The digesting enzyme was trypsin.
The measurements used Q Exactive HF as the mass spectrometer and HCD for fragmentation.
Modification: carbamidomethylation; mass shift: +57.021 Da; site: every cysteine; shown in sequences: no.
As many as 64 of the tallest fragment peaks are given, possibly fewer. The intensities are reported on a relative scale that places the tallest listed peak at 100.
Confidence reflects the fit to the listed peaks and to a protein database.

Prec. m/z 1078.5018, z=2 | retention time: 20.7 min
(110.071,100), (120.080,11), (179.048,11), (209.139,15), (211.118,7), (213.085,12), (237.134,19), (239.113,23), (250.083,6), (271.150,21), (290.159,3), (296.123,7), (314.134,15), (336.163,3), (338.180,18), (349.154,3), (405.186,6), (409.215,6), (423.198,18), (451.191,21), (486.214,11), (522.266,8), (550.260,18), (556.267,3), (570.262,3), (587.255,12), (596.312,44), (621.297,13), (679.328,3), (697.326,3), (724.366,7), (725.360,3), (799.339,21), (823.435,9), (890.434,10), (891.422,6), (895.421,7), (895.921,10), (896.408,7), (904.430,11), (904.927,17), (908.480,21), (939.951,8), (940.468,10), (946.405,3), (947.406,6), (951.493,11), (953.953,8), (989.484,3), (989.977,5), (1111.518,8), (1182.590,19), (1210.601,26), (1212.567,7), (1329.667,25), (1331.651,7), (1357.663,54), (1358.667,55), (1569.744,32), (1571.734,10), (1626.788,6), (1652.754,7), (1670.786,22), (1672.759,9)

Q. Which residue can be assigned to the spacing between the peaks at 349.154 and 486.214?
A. Between the peaks lies a gap of 137.060, matching histidine (H), for which the residue mass is 137.059.

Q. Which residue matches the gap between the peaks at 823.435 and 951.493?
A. The spacing of 128.058 matches glutamine (Q), whose residue mass is 128.059.

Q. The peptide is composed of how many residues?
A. Residues: 19.

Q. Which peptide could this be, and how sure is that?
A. GGRPLDQVQCVFPDTHVAC
Match probability: 0.99
Alternatives: none

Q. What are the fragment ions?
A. {"110.071": "imm. H", "1358.667": "b12 13C", "1357.663": "b12", "596.312": "b6", "1569.744": "b14", "1210.601": "b11", "1329.667": "a12", "239.113": "int(TH)", "1670.786": "b15", "271.150": "b3", "799.339": "y7", "451.191": "int(PDTH)", "237.134": "int(HV)", "550.260": "int(PDTHV)", "338.180": "int(THV)", "904.927": "b16 2+ 13C", "314.134": "int(PDT)", "209.139": "int(HV-CO)", "621.297": "int(PDTHVA)", "587.255": "y5", "213.085": "int(PD)", "951.493": "b9", "904.430": "b16 2+", "120.080": "imm. F", "179.048": "y1", "486.214": "y4", "895.921": "b16-NH3 2+", "823.435": "b8", "953.953": "b17 2+", "1111.518": "b10", "1652.754": "b15-H2O", "211.118": "int(TH-CO)", "895.421": "b16-H2O 2+", "296.123": "int(PDT-H2O)", "724.366": "b7", "409.215": "int(THVA)", "250.083": "y2", "989.977": "b18 2+ 13C", "349.154": "y3", "679.328": "b12 2+", "556.267": "b10 2+", "989.484": "b18 2+", "946.405": "y8"}

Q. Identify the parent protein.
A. NACHT, LRR and PYD domains-containing protein 3 (Nlrp3, Q8R4B8), residues 695 to 713.

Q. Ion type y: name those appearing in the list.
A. y1, y2, y3, y4, y5, y7 and y8.

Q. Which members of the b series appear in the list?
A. b3, b6, b7, b8, b9, b10, b11, b12, b14, b15, b16, b17 and b18.

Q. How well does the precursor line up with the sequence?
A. m/z (calc) = 1078.5042; error = -2.2 ppm.